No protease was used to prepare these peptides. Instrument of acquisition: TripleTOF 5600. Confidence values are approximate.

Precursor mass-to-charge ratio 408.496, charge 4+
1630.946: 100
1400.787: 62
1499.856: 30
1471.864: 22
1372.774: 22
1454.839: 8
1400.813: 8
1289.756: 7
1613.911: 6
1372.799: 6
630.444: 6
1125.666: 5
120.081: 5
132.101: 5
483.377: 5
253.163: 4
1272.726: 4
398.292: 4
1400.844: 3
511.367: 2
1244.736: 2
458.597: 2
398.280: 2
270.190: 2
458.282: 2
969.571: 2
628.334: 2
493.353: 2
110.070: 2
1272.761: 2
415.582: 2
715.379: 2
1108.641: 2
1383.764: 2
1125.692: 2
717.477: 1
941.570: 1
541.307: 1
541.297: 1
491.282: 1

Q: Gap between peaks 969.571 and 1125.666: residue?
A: The gap comes to 156.095. The residue that fits is arginine (R), residue mass 156.101.

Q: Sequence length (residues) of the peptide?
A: Its length is 13 residues.

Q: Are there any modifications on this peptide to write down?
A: No modifications to list.

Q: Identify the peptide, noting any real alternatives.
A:
1. LRKLFSSHRFQVI (near certain, 99%)

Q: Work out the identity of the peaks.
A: 1630.95 is parent, 1400.79 is b11, 1499.86 is b12, 1471.86 is a12, 1372.80 is a11, 1125.67 is b9, 120.08 is imm(F), 132.10 is y1, 483.38 is a4, 253.16 is b2-NH3, 1272.73 is b10, 398.29 is b3, 511.37 is b4, 1244.74 is a10, 270.19 is b2, 969.57 is b8, 493.35 is b4-H2O, 110.07 is imm(H), 1108.64 is b9-NH3, 1383.76 is b11-NH3, 941.57 is a8

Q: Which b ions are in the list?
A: b2, b3, b4, b8, b9, b10, b11 and b12.